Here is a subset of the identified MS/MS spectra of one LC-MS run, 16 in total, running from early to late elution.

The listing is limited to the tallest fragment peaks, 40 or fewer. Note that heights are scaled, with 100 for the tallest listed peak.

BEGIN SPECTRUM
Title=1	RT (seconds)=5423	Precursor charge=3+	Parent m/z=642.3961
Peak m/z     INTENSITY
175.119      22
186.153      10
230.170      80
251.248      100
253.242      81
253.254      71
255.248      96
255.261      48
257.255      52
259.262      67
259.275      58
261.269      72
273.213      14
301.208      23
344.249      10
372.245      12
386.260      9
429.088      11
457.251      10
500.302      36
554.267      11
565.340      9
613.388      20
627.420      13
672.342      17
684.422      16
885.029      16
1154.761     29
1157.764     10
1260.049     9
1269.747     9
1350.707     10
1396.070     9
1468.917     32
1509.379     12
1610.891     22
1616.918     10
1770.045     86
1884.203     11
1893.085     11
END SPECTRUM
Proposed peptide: [+229.1629]-AAQLAIK[+229.1629]VTNPNAR (99%)
Peaks accounted for: 175.119 is y1 +R, 457.251 is y4 +PNA, 672.342 is y6 +TN, 301.208 is b1 +[+229.1629]-A, 372.245 is b2 +A, 500.302 is b3 +Q, 613.388 is b4 +L, 684.422 is b5 +A, 1154.761 is b7 +IK[+229.1629], 627.420 is b8^2 +V, 1468.917 is b10 +TN, 554.267 is y5-17, 273.213 is a1, 344.249 is a2, 230.170 is tag ion

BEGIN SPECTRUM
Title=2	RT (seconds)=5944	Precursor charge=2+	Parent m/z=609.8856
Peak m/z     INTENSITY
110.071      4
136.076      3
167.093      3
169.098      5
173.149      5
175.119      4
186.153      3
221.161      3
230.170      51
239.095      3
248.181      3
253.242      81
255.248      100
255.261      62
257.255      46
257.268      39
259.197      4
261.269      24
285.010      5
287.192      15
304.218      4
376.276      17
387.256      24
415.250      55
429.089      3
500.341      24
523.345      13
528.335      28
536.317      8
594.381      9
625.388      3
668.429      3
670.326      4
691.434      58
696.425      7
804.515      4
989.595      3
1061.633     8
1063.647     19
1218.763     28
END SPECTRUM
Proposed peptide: [+229.1629]-GQLPAFK[+229.1629] (99%)
Peaks accounted for: 376.276 is y1 +K[+229.1629], 523.345 is y2 +F, 594.381 is y3 +A, 691.434 is y4 +P, 804.515 is y5 +L, 287.192 is b1 +[+229.1629]-G, 415.250 is b2 +Q, 528.335 is b3 +L, 625.388 is b4 +P, 696.425 is b5 +A, 259.197 is a1, 387.256 is a2, 500.341 is a3, 668.429 is a5, 1218.763 is precursor, 230.170 is tag ion

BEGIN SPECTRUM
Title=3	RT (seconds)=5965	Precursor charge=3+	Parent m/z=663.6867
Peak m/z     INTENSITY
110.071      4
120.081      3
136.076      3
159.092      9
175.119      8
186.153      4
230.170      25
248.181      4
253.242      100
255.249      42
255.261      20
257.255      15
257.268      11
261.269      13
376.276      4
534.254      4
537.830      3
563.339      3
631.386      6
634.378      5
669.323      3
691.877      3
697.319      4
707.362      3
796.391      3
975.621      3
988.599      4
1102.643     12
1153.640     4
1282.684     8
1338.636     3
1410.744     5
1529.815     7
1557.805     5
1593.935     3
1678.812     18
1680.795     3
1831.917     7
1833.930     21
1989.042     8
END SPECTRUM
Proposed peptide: [+229.1629]-SC[+57.0215]GYVK[+229.1629]EQFAWR (90%)
Peaks accounted for: 175.119 is y1 +R, 707.362 is y5, 534.254 is b3 +[+229.1629]-SC[+57.0215]G, 697.319 is b4 +Y, 796.391 is b5 +V, 1153.640 is b6 +K[+229.1629], 1282.684 is b7 +E, 1410.744 is b8 +Q, 1557.805 is b9 +F, 669.323 is a4, 1529.815 is a9, 1989.042 is precursor, 120.081 is immonium F, 136.076 is immonium Y, 159.092 is immonium W, 230.170 is tag ion

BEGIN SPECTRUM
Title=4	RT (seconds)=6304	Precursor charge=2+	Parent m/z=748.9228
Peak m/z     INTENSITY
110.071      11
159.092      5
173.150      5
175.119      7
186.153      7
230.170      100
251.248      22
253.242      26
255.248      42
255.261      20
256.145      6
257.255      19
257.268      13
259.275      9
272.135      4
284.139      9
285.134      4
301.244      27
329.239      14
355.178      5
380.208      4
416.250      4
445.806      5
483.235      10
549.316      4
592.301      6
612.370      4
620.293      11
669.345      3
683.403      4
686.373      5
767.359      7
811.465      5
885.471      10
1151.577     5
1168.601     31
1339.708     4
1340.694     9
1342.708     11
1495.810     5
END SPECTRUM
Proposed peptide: [+229.1629]-VPWAQHFINR (99%)
Peaks accounted for: 175.119 is y1 +R, 549.316 is y4 +FIN, 686.373 is y5 +H, 885.471 is y7 +AQ, 1168.601 is y9 +PW, 329.239 is b1 +[+229.1629]-V, 612.370 is b3 +PW, 683.403 is b4 +A, 811.465 is b5 +Q, 272.135 is y2-17, 669.345 is y5-17, 1151.577 is y9-17, 301.244 is a1, 355.178 is int(PWA), 483.235 is int(PWAQ), 620.293 is int(PWAQH), 767.359 is int(PWAQHF), 110.071 is immonium H, 159.092 is immonium W, 230.170 is tag ion

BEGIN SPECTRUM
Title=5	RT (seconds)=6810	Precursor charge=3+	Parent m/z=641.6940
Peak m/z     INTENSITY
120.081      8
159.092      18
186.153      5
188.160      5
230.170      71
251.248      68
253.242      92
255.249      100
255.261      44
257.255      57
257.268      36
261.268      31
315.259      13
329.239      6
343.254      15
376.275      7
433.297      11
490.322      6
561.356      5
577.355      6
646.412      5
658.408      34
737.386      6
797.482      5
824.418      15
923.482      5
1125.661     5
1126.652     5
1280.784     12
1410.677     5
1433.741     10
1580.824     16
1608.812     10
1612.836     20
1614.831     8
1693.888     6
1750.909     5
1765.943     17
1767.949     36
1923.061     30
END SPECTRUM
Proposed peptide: [+229.1629]-LFSC[+57.0215]SVWRPQGK[+229.1629] (99%)
Peaks accounted for: 376.275 is y1 +K[+229.1629], 433.297 is y2 +G, 561.356 is y3 +Q, 658.408 is y4 +P, 1433.741 is y10, 1580.824 is y11 +F, 343.254 is b1 +[+229.1629]-L, 490.322 is b2 +F, 577.355 is b3 +S, 737.386 is b4 +C[+57.0215], 824.418 is b5 +S, 923.482 is b6 +V, 797.482 is y5-17, 315.259 is a1, 1923.061 is precursor, 120.081 is immonium F, 159.092 is immonium W, 230.170 is tag ion

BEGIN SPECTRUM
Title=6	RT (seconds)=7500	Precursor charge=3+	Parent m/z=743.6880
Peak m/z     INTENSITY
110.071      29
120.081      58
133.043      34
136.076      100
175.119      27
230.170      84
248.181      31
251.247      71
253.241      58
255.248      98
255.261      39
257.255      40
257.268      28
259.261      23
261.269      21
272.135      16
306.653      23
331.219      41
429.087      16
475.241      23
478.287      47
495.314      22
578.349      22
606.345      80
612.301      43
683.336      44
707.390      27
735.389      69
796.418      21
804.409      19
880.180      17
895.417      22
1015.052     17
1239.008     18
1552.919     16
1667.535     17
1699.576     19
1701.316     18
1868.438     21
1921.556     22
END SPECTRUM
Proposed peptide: [+229.1629]-TFQEC[+57.0215]YGGNFLAHWNR (99%)
Peaks accounted for: 175.119 is y1 +R, 475.241 is y3 +WN, 612.301 is y4 +H, 306.653 is y4^2, 683.336 is y5 +A, 796.418 is y6 +L, 331.219 is b1 +[+229.1629]-T, 478.287 is b2 +F, 606.345 is b3 +Q, 735.389 is b4 +E, 895.417 is b5 +C[+57.0215], 272.135 is y2-17, 578.349 is a3, 707.390 is a4, 110.071 is immonium H, 120.081 is immonium F, 133.043 is immonium C(cam), 136.076 is immonium Y, 230.170 is tag ion

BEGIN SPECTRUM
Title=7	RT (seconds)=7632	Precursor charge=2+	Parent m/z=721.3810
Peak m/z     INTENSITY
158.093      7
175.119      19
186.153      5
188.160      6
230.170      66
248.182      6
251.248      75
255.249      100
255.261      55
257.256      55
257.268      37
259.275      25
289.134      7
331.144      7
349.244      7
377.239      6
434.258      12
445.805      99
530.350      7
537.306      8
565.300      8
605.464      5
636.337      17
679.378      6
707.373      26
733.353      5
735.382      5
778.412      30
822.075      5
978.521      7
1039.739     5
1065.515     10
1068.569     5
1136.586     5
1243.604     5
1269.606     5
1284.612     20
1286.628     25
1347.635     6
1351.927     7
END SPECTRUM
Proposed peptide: [+229.1629]-FGMAAALSGTMR (99%)
Peaks accounted for: 175.119 is y1 +R, 735.382 is y7, 1065.515 is y11, 377.239 is b1 +[+229.1629]-F, 434.258 is b2 +G, 565.300 is b3 +M, 636.337 is b4 +A, 707.373 is b5 +A, 778.412 is b6 +A, 978.521 is b8 +LS, 1136.586 is b10 +GT, 158.093 is y1-17, 289.134 is y2-17, 349.244 is a1, 537.306 is a3, 679.378 is a5, 331.144 is int(GMAA), 230.170 is tag ion

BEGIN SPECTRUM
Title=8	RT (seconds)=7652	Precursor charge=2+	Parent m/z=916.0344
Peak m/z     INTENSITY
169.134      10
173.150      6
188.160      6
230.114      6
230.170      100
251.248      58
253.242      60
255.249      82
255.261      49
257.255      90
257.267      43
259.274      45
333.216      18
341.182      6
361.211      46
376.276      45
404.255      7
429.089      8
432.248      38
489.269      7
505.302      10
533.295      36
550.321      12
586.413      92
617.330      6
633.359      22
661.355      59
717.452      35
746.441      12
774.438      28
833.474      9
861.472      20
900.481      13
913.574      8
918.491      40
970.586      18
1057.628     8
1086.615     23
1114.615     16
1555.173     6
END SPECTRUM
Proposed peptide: [+229.1629]-MATQLSGPVMPIK[+229.1629] (99%)
Peaks accounted for: 376.276 is y1 +K[+229.1629], 586.413 is y3 +PI, 717.452 is y4 +M, 913.574 is y6 +PV, 1057.628 is y8 +SG, 361.211 is b1 +[+229.1629]-M, 432.248 is b2 +A, 533.295 is b3 +T, 661.355 is b4 +Q, 774.438 is b5 +L, 861.472 is b6 +S, 918.491 is b7 +G, 1114.615 is b9 +PV, 900.481 is b7-18, 333.216 is a1, 404.255 is a2, 505.302 is a3, 633.359 is a4, 746.441 is a5, 833.474 is a6, 1086.615 is a9, 230.114 is int(TQ), 341.182 is int(SGPV), 230.170 is tag ion

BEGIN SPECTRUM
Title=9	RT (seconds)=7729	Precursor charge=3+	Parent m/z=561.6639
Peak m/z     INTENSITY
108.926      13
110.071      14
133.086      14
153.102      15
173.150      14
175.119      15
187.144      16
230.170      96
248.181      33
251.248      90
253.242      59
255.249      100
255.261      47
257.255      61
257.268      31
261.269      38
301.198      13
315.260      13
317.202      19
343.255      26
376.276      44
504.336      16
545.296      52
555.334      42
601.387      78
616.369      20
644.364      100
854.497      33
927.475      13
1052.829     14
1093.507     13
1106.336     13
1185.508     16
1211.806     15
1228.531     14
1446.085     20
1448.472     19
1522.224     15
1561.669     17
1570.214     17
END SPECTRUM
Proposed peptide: [+229.1629]-SPMVPLPMPQK[+229.1629] (99%)
Peaks accounted for: 376.276 is y1 +K[+229.1629], 504.336 is y2 +Q, 601.387 is y3 +P, 301.198 is y3^2, 317.202 is b1 +[+229.1629]-S, 545.296 is b3 +PM, 644.364 is b4 +V, 854.497 is b6 +PL, 616.369 is a4, 230.170 is tag ion

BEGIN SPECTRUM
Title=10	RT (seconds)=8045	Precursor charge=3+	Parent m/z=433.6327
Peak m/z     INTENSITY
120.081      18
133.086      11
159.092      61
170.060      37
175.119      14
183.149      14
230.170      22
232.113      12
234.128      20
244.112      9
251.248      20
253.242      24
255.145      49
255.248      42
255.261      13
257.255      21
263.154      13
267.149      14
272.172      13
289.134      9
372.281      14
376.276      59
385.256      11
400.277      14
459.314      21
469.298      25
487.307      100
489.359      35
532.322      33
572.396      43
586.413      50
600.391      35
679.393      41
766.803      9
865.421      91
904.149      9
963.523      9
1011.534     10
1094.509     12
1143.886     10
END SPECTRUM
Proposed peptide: [+229.1629]-GISLIPIK[+229.1629] (99%)
Peaks accounted for: 376.276 is y1 +K[+229.1629], 489.359 is y2 +I, 586.413 is y3 +P, 400.277 is b2 +[+229.1629]-GI, 487.307 is b3 +S, 600.391 is b4 +L, 469.298 is b3-18, 372.281 is a2, 459.314 is a3, 572.396 is a4, 230.170 is tag ion

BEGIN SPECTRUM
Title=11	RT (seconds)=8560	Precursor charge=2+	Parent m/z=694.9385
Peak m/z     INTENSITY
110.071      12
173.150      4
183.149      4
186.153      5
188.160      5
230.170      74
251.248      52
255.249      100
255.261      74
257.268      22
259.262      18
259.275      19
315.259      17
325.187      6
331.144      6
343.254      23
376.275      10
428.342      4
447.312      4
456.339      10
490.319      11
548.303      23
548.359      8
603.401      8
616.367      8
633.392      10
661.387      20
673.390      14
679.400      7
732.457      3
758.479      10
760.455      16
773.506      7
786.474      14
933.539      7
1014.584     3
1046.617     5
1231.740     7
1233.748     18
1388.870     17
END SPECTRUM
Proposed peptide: [+229.1629]-LLC[+57.0215]GLLNK[+229.1629] (99%)
Peaks accounted for: 376.275 is y1 +K[+229.1629], 490.319 is y2 +N, 603.401 is y3 +L, 773.506 is y5 +GL, 933.539 is y6 +C[+57.0215], 1046.617 is y7 +L, 343.254 is b1 +[+229.1629]-L, 456.339 is b2 +L, 616.367 is b3 +C[+57.0215], 673.390 is b4 +G, 786.474 is b5 +L, 315.259 is a1, 428.342 is a2, 758.479 is a5, 1388.870 is precursor, 331.144 is int(LC[+57.0215]G), 230.170 is tag ion
Probably mixed in: [+229.1629]-FGNIVPLNLAHMTAK[+229.1629], 3+, precursor 695.41. Ions: 447.312 is y2, 548.303 is b3, 548.359 is y3, 661.387 is b4, 679.400 is y4, 760.455 is b5

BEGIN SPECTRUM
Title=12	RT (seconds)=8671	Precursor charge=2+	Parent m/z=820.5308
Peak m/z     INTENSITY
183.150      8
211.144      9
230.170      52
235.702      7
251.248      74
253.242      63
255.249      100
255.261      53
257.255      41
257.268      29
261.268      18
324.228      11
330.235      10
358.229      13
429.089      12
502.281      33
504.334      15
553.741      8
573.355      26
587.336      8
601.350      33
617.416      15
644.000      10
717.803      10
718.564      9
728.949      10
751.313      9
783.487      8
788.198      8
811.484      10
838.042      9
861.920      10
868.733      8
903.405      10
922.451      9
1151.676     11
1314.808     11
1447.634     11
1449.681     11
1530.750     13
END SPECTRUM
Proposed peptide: [+229.1629]-QSGVPLLVLAGK[+229.1629] (99%)
Peaks accounted for: 504.334 is y3 +AGK[+229.1629], 617.416 is y4 +L, 358.229 is b1 +[+229.1629]-Q, 502.281 is b3 +SG, 601.350 is b4 +V, 811.484 is b6 +PL, 330.235 is a1, 573.355 is a4, 783.487 is a6, 230.170 is tag ion

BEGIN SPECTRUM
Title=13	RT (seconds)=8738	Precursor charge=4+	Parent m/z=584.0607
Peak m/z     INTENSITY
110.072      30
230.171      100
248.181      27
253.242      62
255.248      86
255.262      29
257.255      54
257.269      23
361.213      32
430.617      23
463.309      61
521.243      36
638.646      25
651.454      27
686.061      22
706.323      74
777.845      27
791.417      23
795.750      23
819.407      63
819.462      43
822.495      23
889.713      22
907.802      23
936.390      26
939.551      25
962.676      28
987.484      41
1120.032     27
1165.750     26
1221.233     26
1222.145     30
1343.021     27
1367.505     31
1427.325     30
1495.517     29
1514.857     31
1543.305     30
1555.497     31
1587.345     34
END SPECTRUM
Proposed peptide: [+229.1629]-MC[+57.0215]GQLPAPPSFVPGAMSK[+229.1629] (90%)
Peaks accounted for: 463.309 is y2 +SK[+229.1629], 819.462 is y6, 361.213 is b1 +[+229.1629]-M, 521.243 is b2 +C[+57.0215], 706.323 is b4 +GQ, 819.407 is b5 +L, 791.417 is a5, 230.171 is tag ion

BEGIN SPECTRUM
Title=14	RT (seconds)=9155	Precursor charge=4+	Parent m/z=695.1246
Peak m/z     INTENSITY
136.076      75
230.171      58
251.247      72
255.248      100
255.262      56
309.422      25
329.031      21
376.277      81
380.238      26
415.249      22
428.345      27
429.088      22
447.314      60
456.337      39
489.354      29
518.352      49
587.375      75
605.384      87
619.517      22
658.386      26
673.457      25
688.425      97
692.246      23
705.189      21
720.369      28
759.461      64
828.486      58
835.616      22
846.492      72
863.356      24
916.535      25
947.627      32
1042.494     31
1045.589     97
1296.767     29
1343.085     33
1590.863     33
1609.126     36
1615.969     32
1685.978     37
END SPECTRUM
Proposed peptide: [+229.1629]-IIMTASAAGIYGNFGQANYSAAK[+229.1629] (90%)
Peaks accounted for: 376.277 is y1 +K[+229.1629], 447.314 is y2 +A, 518.352 is y3 +A, 605.384 is y4 +S, 456.337 is b2 +[+229.1629]-II, 587.375 is b3 +M, 688.425 is b4 +T, 759.461 is b5 +A, 846.492 is b6 +S, 1045.589 is b9 +AAG, 720.369 is y12-17^2, 828.486 is b6-18, 428.345 is a2, 136.076 is immonium Y, 230.171 is tag ion

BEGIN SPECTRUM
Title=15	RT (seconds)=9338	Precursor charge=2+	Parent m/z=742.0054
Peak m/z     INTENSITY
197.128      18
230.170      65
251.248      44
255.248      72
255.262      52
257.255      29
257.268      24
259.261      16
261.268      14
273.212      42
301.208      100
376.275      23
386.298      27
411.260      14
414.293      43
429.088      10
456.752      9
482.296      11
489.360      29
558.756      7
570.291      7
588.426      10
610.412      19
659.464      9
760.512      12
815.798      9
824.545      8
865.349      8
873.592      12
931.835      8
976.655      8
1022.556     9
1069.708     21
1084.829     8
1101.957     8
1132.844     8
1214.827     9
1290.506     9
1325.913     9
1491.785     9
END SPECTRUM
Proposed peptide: [+229.1629]-AIPVLTAVLK[+229.1629] (99%)
Peaks accounted for: 376.275 is y1 +K[+229.1629], 489.360 is y2 +L, 588.426 is y3 +V, 659.464 is y4 +A, 760.512 is y5 +T, 873.592 is y6 +L, 1069.708 is y8 +PV, 301.208 is b1 +[+229.1629]-A, 414.293 is b2 +I, 610.412 is b4 +PV, 824.545 is b6 +LT, 273.212 is a1, 386.298 is a2, 197.128 is int(PV), 411.260 is int(PVLT), 482.296 is int(PVLTA), 230.170 is tag ion

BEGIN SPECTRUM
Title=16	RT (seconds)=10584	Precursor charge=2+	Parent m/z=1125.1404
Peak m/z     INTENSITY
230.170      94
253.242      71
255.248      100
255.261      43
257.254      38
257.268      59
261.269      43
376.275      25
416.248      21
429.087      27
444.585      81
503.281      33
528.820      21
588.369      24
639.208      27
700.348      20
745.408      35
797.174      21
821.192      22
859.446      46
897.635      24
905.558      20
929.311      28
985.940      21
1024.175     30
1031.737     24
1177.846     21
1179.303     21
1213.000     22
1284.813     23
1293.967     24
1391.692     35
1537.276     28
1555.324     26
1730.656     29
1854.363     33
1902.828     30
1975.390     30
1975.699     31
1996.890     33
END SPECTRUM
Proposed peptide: [+229.1629]-WSIENIAFGSGGALLQK[+229.1629] (90%)
Peaks accounted for: 376.275 is y1 +K[+229.1629], 416.248 is b1 +[+229.1629]-W, 503.281 is b2 +S, 745.408 is b4 +IE, 859.446 is b5 +N, 588.369 is a3, 230.170 is tag ion

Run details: The specimen is from Cyprinodon variegatus. Recorded for this sample: run type: fraction series; material: liver; sex: male; TMT mix: 5 ethinyl estradiol 100 ng/L pools and 5 solvent control (DMSO) pools; time: 7 days exposure. Enzymatic digestion was performed using trypsin. Tandem mass spectra were obtained on LTQ Orbitrap Elite.